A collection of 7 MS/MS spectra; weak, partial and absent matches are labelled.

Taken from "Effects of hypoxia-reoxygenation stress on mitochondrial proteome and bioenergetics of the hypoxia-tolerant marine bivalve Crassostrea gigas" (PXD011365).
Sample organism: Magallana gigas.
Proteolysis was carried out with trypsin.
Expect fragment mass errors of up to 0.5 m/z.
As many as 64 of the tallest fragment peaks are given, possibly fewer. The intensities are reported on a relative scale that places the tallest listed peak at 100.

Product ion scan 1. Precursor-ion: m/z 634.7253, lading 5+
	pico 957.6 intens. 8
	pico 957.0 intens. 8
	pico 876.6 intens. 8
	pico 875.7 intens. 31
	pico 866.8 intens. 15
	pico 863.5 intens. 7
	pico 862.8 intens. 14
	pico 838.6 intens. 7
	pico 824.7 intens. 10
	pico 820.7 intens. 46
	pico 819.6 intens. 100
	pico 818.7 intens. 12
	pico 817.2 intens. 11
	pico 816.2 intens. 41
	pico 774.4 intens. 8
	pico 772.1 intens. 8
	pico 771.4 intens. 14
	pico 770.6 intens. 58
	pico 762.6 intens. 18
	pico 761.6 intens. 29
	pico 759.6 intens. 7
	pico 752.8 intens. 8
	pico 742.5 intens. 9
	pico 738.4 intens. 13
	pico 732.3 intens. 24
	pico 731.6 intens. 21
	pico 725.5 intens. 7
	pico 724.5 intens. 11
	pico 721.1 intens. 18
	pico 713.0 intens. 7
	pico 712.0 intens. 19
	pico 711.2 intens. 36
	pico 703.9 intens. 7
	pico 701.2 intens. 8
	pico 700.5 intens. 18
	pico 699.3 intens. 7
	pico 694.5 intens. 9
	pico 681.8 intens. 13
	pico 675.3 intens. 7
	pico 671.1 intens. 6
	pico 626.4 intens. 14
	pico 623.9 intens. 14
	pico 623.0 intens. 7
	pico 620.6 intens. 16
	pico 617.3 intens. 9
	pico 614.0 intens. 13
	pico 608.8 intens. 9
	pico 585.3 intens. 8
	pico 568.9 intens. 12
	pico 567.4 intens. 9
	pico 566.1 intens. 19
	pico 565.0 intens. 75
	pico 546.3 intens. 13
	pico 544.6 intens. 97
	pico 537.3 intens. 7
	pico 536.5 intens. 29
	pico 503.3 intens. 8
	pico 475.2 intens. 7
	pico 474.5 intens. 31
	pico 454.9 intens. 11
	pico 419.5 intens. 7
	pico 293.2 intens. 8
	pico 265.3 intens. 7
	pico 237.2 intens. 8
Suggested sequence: TTGIVLDSGDGVSHTVPIYEGYALPHAIMR [probable]
Modifications: none
Fragment matches: 454.9 y8 2+ | 536.5 y9 2+ | 565.0 y10 2+ | 567.4 b6-H2O | 585.3 b6 | 700.5 b7 | 711.2 y12 2+ | 721.1 b15 2+ | 724.5 y6 | 761.6 b16-H2O 2+ | 770.6 b16 2+ | 875.7 b18 2+ | 957.0 b19 2+

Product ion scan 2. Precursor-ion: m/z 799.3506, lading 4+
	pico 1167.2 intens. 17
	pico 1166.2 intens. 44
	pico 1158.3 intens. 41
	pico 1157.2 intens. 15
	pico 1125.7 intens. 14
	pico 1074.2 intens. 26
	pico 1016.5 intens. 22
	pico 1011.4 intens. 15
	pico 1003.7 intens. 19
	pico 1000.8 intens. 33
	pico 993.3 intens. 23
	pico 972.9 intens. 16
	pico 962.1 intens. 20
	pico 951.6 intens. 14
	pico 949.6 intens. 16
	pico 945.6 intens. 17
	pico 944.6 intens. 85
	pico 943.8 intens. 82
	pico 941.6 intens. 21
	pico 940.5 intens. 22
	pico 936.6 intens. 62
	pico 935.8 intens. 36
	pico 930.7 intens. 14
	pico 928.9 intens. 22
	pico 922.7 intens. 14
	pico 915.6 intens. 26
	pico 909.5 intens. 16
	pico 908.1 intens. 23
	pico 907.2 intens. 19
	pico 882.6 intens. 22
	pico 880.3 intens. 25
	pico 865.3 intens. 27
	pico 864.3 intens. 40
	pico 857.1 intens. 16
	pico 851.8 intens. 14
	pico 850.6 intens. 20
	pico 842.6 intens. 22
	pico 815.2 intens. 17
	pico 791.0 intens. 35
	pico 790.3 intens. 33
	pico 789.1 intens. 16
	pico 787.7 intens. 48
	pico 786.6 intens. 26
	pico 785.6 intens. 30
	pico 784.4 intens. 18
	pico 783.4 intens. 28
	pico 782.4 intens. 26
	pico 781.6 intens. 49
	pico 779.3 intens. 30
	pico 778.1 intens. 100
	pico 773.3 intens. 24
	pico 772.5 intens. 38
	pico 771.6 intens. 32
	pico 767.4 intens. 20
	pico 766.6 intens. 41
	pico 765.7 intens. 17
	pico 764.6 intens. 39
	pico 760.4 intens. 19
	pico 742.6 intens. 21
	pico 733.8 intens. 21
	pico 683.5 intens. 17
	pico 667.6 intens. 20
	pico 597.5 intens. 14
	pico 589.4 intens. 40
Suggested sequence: C[Carbamidomethyl]PEAMFQPSFLGMESSGIHETSYNSIM[Oxidation]K [likely] or C[Carbamidomethyl]PEAMFQPSFLGM[Oxidation]ESSGIHETSYNSIMK [unlikely] or C[Carbamidomethyl]PEAM[Oxidation]FQPSFLGMESSGIHETSYNSIMK [unlikely]
Fragment matches (top candidate): 589.4 b5 | 771.6 y6 | 778.1 y21 3+ | 785.6 y14 2+ | 857.1 b15 2+ | 915.6 y16 2+ | 1000.8 y18 2+ | 1074.2 y19 2+ | 1166.2 y21 2+

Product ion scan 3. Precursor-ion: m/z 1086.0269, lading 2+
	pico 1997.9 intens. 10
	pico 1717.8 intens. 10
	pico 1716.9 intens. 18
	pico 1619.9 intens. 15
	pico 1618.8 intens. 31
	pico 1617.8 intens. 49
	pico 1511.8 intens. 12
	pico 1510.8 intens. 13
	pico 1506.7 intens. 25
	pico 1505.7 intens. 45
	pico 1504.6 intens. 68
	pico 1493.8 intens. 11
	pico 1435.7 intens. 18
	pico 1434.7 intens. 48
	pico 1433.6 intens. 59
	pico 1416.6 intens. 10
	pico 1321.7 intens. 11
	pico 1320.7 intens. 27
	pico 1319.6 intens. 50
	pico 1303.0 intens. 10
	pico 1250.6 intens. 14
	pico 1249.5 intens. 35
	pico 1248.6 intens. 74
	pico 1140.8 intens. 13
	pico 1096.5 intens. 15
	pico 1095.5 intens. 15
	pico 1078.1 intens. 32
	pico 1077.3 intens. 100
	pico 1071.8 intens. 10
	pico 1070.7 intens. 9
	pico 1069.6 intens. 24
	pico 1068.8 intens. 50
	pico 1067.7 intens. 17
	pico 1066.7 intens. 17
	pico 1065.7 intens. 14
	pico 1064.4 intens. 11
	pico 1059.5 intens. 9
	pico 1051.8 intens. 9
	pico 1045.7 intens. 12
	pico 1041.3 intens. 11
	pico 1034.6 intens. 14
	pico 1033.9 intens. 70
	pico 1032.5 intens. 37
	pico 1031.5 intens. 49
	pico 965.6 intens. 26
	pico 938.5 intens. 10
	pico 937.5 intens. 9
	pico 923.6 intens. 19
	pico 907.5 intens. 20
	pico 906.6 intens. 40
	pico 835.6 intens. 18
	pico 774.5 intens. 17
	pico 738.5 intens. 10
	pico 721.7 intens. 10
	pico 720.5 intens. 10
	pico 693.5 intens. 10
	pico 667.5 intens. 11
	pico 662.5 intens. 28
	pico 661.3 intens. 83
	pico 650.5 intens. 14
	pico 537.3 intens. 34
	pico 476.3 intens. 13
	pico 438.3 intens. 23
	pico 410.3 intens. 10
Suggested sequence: QIGGVVLANAC[Carbamidomethyl]GPC[Carbamidomethyl]IGQWDR [confident]
Modifications: carbamidomethylation on C11 and carbamidomethylation on C14
Fragment matches: 438.3 b5-NH3 | 476.3 y3 | 537.3 b6-NH3 | 650.5 b7-NH3 | 661.3 y5 | 662.5 y5 isotope | 667.5 b7 | 720.5 b8-H2O | 738.5 b8 | 774.5 y6 | 835.6 b9-NH3 | 906.6 b10-NH3 | 907.5 b10-NH3 isotope | 923.6 b10 | 965.6 y18 2+ | 1031.5 y8 | 1032.5 y8 isotope | 1065.7 b11-H2O | 1077.3 parent-H2O 2+ | 1248.6 y10 | 1249.5 y10 isotope | 1319.6 y11 | 1320.7 y11 isotope | 1416.6 y12-NH3 | 1433.6 y12 | 1434.7 y12 isotope | 1493.8 b15-NH3 | 1504.6 y13 | 1505.7 y13 isotope | 1510.8 b15 | 1511.8 b15 isotope | 1617.8 y14 | 1618.8 y14 isotope | 1716.9 y15 | 1717.8 y15 isotope

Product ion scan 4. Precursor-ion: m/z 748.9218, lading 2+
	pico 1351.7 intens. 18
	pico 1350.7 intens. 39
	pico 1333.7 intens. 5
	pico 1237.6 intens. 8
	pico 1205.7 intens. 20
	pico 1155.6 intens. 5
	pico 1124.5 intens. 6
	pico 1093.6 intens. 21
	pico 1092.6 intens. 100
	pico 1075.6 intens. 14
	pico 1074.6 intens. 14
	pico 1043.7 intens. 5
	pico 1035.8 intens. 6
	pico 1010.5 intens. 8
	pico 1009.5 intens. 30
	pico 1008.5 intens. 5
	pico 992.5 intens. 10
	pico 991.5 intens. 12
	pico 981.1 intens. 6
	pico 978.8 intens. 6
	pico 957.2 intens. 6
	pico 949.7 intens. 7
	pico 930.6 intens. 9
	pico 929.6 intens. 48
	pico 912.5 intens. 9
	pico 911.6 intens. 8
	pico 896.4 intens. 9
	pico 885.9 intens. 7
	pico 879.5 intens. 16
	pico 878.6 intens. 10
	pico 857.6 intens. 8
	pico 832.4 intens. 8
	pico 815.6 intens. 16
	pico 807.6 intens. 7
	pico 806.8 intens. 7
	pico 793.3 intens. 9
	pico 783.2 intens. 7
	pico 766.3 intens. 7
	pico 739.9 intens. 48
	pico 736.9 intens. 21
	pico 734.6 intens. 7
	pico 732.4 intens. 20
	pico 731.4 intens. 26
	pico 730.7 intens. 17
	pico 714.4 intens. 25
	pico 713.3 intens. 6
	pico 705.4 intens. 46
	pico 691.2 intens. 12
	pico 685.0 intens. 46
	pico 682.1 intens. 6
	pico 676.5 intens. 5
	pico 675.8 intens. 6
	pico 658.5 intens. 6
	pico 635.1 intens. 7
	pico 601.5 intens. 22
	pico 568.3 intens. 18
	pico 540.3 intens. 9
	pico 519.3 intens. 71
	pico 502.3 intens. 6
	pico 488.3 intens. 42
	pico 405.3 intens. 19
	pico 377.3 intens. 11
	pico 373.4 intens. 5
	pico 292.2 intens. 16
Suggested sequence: GAYIYNTLIDLIK [confident]
Modifications: none
Fragment matches: 292.2 b3 | 373.4 y3 | 377.3 a4 | 405.3 b4 | 488.3 y4 | 540.3 a5 | 568.3 b5 | 601.5 y5 | 685.0 y11 2+ | 714.4 y6 | 739.9 parent-H2O 2+ | 766.3 b7-NH3 | 783.2 b7 | 815.6 y7 | 878.6 b8-H2O | 879.5 b8-NH3 | 896.4 b8 | 911.6 y8-H2O | 912.5 y8-NH3 | 929.6 y8 | 930.6 y8 isotope | 991.5 b9-H2O | 1009.5 b9 | 1010.5 b9 isotope | 1074.6 y9-H2O | 1092.6 y9 | 1093.6 y9 isotope | 1124.5 b10 | 1205.7 y10 | 1237.6 b11 | 1333.7 b12-NH3 | 1350.7 b12 | 1351.7 b12 isotope

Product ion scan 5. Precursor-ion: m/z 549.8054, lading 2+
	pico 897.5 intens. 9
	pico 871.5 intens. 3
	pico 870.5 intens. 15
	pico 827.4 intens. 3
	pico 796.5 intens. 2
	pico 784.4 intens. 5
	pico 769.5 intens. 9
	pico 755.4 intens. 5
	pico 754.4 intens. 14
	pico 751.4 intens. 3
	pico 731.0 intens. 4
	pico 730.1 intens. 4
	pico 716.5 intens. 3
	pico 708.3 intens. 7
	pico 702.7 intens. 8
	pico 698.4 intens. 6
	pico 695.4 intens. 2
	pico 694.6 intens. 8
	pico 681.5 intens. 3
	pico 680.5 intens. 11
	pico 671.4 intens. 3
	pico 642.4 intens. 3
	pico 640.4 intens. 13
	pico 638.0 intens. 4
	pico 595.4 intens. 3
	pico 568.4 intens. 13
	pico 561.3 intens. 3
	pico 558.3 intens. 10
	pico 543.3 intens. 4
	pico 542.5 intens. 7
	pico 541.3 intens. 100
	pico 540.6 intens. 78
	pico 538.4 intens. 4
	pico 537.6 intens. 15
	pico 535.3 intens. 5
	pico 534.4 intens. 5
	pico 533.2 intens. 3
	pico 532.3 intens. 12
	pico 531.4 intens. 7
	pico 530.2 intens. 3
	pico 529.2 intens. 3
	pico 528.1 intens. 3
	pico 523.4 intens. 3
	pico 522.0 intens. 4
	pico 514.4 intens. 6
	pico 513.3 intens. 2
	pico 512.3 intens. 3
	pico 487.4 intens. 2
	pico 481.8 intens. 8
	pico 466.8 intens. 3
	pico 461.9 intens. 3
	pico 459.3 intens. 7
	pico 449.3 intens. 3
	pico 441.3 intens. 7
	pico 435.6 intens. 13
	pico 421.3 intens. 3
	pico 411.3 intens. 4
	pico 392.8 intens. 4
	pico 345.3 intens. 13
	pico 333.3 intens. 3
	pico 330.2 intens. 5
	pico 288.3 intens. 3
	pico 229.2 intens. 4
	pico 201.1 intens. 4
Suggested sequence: DLTEVPVPTK [confident]
Modifications: none
Fragment matches: 201.1 a2 | 229.2 b2 | 330.2 b3 | 345.3 y3 | 435.6 y8 2+ | 441.3 b4-H2O | 459.3 b4 | 523.4 y5-H2O | 540.6 parent-H2O 2+ | 541.3 y5 | 542.5 y5 isotope | 558.3 b5 | 640.4 y6 | 751.4 y7-H2O | 754.4 b7 | 755.4 b7 isotope | 769.5 y7 | 870.5 y8 | 871.5 y8 isotope

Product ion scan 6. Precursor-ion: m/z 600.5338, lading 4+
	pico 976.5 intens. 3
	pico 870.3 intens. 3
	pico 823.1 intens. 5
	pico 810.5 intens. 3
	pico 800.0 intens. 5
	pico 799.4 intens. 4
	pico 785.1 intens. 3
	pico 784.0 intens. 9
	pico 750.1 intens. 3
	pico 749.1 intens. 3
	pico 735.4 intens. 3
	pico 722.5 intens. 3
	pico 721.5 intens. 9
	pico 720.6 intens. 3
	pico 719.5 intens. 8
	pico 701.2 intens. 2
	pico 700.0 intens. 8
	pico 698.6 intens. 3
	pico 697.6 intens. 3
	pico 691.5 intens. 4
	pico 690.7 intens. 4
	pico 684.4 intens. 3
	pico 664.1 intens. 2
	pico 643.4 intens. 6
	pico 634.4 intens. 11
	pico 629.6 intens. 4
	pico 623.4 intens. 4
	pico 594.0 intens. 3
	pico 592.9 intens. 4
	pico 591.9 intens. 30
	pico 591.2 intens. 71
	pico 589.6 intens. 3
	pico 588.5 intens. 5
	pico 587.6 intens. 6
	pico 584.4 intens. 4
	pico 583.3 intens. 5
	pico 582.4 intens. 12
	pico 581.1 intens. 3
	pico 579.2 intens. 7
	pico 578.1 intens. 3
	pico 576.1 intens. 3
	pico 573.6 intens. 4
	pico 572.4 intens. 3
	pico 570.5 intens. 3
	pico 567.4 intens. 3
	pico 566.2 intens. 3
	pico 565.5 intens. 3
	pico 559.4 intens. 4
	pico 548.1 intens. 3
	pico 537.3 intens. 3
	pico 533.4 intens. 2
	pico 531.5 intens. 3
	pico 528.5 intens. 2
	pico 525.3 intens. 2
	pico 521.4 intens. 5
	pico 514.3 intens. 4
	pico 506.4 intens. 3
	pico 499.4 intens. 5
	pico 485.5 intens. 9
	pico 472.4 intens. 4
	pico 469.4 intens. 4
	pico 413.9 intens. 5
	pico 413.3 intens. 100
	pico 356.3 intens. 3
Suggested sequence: NRQDEHYIQTIMDANAQSHK [confident]
Modifications: none
Fragment matches: 514.3 b4 | 634.4 b10-H2O 2+ or b16 3+ | 684.4 y6

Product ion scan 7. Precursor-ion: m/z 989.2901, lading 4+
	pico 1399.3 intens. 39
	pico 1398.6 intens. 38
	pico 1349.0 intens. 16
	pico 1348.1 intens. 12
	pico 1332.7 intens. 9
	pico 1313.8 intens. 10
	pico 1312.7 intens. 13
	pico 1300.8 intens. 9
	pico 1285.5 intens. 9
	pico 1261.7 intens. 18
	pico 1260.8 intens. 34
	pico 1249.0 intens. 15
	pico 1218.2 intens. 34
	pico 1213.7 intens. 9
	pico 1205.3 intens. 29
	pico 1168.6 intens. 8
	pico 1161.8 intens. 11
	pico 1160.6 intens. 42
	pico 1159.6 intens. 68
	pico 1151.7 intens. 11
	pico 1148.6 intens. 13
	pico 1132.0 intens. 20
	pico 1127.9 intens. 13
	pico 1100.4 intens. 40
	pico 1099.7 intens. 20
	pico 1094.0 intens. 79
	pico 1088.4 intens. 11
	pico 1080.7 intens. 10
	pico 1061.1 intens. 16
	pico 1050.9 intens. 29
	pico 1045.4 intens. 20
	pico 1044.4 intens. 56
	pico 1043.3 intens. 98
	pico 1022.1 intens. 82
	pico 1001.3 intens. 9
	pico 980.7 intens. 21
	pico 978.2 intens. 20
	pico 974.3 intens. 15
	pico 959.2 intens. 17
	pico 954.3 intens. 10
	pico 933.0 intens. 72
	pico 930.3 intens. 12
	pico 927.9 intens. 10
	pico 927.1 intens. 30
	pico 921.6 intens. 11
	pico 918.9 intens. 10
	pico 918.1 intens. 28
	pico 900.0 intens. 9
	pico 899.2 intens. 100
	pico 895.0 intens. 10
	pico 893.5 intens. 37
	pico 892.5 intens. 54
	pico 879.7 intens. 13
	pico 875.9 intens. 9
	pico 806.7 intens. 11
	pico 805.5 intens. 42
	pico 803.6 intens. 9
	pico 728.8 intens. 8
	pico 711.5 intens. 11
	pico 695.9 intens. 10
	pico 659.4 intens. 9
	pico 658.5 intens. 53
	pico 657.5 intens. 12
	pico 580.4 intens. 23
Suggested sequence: GLDVDKINVPVIGGHSGVTIIPLLSQATPAVSFPQEER [probable]
Modifications: none
Fragment matches: 580.4 y10 2+ | 658.5 y5 | 659.4 y5 isotope | 805.5 y6 | 879.7 b18 2+ | 892.5 y7 | 893.5 y7 isotope | 899.2 b27 3+ | 930.3 b19 2+ | 933.0 b28 3+ | 1022.1 b31 3+ | 1043.3 b21 2+ | 1148.6 y21 2+ or b23 2+ | 1159.6 y10 | 1160.6 y10 isotope | 1260.8 y11 or b37 3+ | 1348.1 b27 2+ | 1398.6 b28 2+